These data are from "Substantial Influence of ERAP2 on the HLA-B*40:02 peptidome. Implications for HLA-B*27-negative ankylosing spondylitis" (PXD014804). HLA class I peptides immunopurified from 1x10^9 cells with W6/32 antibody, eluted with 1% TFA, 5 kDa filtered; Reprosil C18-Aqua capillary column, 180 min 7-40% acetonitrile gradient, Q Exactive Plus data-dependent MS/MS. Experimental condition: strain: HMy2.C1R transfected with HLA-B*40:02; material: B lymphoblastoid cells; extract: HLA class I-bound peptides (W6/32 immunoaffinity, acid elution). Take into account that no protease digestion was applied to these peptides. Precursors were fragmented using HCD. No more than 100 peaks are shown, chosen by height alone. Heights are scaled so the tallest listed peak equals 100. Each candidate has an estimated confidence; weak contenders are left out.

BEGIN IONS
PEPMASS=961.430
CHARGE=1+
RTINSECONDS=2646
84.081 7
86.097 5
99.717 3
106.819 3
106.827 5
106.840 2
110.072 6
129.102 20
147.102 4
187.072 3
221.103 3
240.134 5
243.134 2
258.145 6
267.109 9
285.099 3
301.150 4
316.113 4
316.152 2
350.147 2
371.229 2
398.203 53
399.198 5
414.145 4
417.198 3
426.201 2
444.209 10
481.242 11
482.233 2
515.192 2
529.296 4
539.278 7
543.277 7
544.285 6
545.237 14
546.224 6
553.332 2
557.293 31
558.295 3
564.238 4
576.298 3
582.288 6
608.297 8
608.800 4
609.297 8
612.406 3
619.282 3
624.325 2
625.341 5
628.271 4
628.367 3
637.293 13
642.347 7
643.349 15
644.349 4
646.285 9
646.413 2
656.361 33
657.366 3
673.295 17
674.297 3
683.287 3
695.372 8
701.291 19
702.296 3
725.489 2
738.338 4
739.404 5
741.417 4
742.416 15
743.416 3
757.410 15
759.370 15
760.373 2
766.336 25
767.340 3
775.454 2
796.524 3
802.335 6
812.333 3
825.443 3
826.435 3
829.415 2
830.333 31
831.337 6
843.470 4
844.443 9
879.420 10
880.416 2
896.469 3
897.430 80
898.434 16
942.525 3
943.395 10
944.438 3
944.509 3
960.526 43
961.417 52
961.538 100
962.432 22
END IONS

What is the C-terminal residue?
Leucine or isoleucine (L/I)

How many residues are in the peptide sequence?
Its length is 8 residues.

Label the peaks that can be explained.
{"398.203": "y3", "545.237": "y4", "646.285": "y5", "759.370": "y6", "316.152": "b3", "417.198": "b4", "564.238": "b5", "701.291": "b6", "830.333": "b7", "243.134": "y2-H2O", "481.242": "y4-CH4SO", "582.288": "y5-CH4SO", "628.271": "y5-H2O", "695.372": "y6-CH4SO", "546.224": "b5-H2O", "637.293": "b6-CH4SO", "683.287": "b6-H2O", "766.336": "b7-CH4SO", "673.295": "a6", "802.335": "a7", "897.430": "prec-CH4SO", "414.145": "int. M[Oxidation]HE", "515.192": "int. TM[Oxidation]HE", "86.097": "imm(L/I)", "110.072": "imm(H)", "674.297": "a6 isotope", "702.296": "b6 isotope", "760.373": "y6 isotope", "767.340": "b7-CH4SO isotope", "831.337": "b7 isotope", "898.434": "prec-CH4SO isotope"}

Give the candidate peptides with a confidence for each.
SDLTM[Oxidation]HEL
Confidence in the match: very strong, 99%

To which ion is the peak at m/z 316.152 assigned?
m/z 316.152: b3, the first 3 residues (SDL), charge 1+.